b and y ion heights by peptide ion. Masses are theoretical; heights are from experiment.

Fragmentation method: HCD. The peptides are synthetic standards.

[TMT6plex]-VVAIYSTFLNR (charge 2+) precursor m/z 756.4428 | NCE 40
329.2386|1.00 b1,175.1190|0.89 y1,499.3441|0.69 b3,612.4282|0.55 b4,428.3070|0.47 b2,
1183.6470|0.29 y10,1084.5786|0.28 y9,775.4915|0.17 b5,900.4574|0.17 y7,1013.5414|0.12 y8,
862.5236|0.09 b6,289.1619|0.07 y2,737.3940|0.07 y6,963.5712|0.07 b7,402.2459|0.06 y3,
549.3143|0.05 y4

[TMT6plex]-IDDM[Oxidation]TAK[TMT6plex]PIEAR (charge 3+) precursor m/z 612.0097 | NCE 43
246.1561|1.00 y2,175.1190|0.48 y1,507.3189|0.40 y7++,573.3082|0.36 b3,458.2812|0.26 b2,
585.3355|0.24 y5,343.2543|0.16 b1,557.8427|0.07 y8++,375.1987|0.04 y3,471.8003|0.03 y6++,
625.3467|0.02 b7++,942.5934|0.02 y6,488.2827|0.01 y4,1013.6305|0.01 y7

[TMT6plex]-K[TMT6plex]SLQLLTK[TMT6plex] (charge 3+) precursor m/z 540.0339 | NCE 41
458.3050|1.00 b4++,477.3234|0.60 y2,376.2757|0.53 y1,514.8470|0.44 b5++,590.4075|0.40 y3,
394.2757|0.38 b3++,337.7337|0.28 b2++,703.4915|0.21 y4,571.3891|0.17 b6++,294.2177|0.16 b1++,
915.6028|0.15 b4,1031.6663|0.11 y7,831.5501|0.09 y5,1028.6869|0.08 b5,587.4281|0.07 b1,
621.9129|0.05 b7++,674.4601|0.05 b2,1141.7709|0.04 b6

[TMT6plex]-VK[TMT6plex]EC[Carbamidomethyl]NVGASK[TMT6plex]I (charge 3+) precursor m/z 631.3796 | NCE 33
594.8442|1.00 b6++,545.3100|0.90 b5++,704.4504|0.90 y5,623.3549|0.43 b7++,658.8735|0.30 b8++,
408.2732|0.29 b3++,576.3918|0.26 y3,488.2885|0.21 b4++,782.4501|0.20 y10++,647.4290|0.18 y4,
329.2386|0.14 b1,803.5188|0.13 y6,702.3895|0.10 b9++,489.3598|0.08 y2,343.7519|0.07 b2++,
917.5618|0.05 y7,1077.5924|0.05 y8,1089.6127|0.04 b5,1206.6350|0.02 y9